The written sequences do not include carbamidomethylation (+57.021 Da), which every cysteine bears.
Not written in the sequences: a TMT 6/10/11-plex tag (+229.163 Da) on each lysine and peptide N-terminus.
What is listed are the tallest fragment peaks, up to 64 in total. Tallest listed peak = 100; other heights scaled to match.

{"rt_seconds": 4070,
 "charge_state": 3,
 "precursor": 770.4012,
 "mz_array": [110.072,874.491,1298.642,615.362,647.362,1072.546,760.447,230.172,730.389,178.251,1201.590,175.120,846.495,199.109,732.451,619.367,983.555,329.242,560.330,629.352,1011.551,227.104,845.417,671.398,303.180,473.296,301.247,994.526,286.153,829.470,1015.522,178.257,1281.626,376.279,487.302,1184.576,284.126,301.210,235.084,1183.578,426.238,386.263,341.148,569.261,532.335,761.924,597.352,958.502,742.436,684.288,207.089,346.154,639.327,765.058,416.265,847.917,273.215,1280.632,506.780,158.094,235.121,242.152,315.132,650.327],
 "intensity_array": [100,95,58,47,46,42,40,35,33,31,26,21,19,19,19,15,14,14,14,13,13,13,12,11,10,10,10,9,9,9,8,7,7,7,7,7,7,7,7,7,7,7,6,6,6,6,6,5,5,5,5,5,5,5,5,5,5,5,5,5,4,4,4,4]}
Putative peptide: VGSSSLNHPEGGLDDQAIQR, probability 99%
Modified residues: only the fixed ones
Elemental formula: C93[13C]4H158N29[15N]O35
Calculated monoisotopic mass: 2308.1610 Da
Precursor mass error: +9.0 ppm
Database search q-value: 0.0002
Protein match: Glutamate 5-kinase (proB, Q24XR7)
Precursor neutral mass: 2308.182 Da
Order not shown by the fragments: none
Annotation: 110.07: H immonium, 158.09: y1-NH3, 175.12: y1, 199.11: int PE-CO, 227.10: int PE, 230.17: cleaved tag, 235.12: int HP, 242.15: int IQ, 284.13: int PEG, 286.15: y2-NH3, 301.25: a1, 303.18: y2, 315.13: int DQA, 329.24: b1, 341.15: int PEGG, 386.26: b2, 416.27: y3, 473.30: b3, 487.30: y4, 532.34: a4, 560.33: b4, 569.26: int PEGGLD, 615.36: y5, 619.37: a5, 629.35: b5-H2O, 639.33: b11-NH3 2+, 647.36: b5, 730.39: y6, 732.45: a6, 742.44: b6-H2O, 760.45: b6, 845.42: y7, 846.50: a7, 847.92: b15 2+, 874.49: b7, 958.50: y8, 983.56: a8, 994.53: b8-NH3, 1011.55: b8, 1015.52: y9, 1072.55: y10, 1183.58: y11-H2O, 1184.58: y11-H2O isotope, 1201.59: y11, 1280.63: y12-H2O, 1281.63: y12-NH3, 1298.64: y12

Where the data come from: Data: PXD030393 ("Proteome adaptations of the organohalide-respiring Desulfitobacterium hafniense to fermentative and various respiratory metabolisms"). Sample organism: Desulfitobacterium hafniense DCB-2. The sample: strain: DCB-2; material: cells; extract: OFF-Gel peptide fraction; fraction: 02. Digest: trypsin. Acquisition details: instrument Orbitrap Fusion Lumos, fragmentation HCD.